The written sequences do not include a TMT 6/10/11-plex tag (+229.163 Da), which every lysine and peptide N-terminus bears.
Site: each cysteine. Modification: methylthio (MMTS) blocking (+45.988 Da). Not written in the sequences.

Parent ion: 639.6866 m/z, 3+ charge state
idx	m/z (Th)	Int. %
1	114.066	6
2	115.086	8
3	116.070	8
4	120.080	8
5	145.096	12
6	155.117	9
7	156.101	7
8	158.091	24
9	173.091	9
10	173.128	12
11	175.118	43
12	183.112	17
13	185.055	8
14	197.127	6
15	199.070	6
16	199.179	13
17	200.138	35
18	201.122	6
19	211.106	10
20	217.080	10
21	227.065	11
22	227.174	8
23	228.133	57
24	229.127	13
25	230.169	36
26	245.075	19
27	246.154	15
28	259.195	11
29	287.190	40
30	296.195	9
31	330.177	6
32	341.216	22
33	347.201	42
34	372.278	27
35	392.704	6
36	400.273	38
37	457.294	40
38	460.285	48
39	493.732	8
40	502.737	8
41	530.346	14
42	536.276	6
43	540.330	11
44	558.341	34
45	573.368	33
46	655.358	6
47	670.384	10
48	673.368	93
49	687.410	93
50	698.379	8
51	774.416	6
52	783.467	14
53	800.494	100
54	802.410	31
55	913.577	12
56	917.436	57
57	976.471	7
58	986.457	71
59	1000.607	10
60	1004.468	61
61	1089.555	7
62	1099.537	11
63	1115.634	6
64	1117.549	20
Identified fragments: 145.096 -> internal TA-CO | 158.091 -> y(1)-NH3 | 173.091 -> internal TA | 173.128 -> internal SI-CO | 175.118 -> y(1) | 183.112 -> internal SI-H2O | 199.070 -> internal TD-H2O | 199.179 -> internal IL-CO | 200.138 -> internal LN-CO | 201.122 -> internal SI | 217.080 -> internal TD | 227.065 -> internal DE-H2O | 227.174 -> internal IL | 228.133 -> internal LN | 229.127 -> y(2)-NH3 | 230.169 -> cleaved tag | 245.075 -> internal DE | 246.154 -> y(2) | 259.195 -> a(1) | 287.190 -> b(1) | 330.177 -> y(3)-NH3 | 341.216 -> internal ILN | 347.201 -> y(3) | 372.278 -> a(2) | 400.273 -> b(2) | 457.294 -> b(3) | 460.285 -> y(4) | 530.346 -> a(4) | 540.330 -> b(4)-H2O | 558.341 -> b(4) | 573.368 -> y(5) | 655.358 -> b(5)-H2O | 670.384 -> y(6)-NH3 | 673.368 -> b(5) | 687.410 -> y(6) | 774.416 -> a(6) | 783.467 -> y(7)-NH3 | 800.494 -> y(7) | 802.410 -> b(6) | 913.577 -> y(8) | 917.436 -> b(7) | 976.471 -> a(8) | 986.457 -> b(8)-H2O | 1000.607 -> y(9) | 1004.468 -> b(8) | 1089.555 -> a(9) | 1099.537 -> b(9)-H2O | 1115.634 -> y(10) | 1117.549 -> b(9)
Suggested sequence: GLGTDEDSILNLLTAR
Estimated probability: 99%
Mods: only the fixed ones
Chemical formula: C79[13C]4H142N21[15N]O29
Calculated mass: 1916.0418 Da
Precursor error: -2.0 ppm
Backbone bonds with an ion: 15 of 15
Protein match: Annexin A5 (Anxa5, P14668)
Location: 28-43
Species: Rattus norvegicus

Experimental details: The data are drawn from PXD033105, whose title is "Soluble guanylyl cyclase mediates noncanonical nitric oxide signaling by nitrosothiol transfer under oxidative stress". Species in the dataset: Mus musculus and Rattus norvegicus. Proteins digested with trypsin, TMT 10-plex labelled, pooled, high-pH RP fractionated; biotinylated (formerly S-nitrosated) peptides enriched by avidin affinity; nano-LC C18 on Orbitrap, data-dependent CID MS/MS. Peptides were generated by digestion with trypsin. The instrument was Q Exactive HF.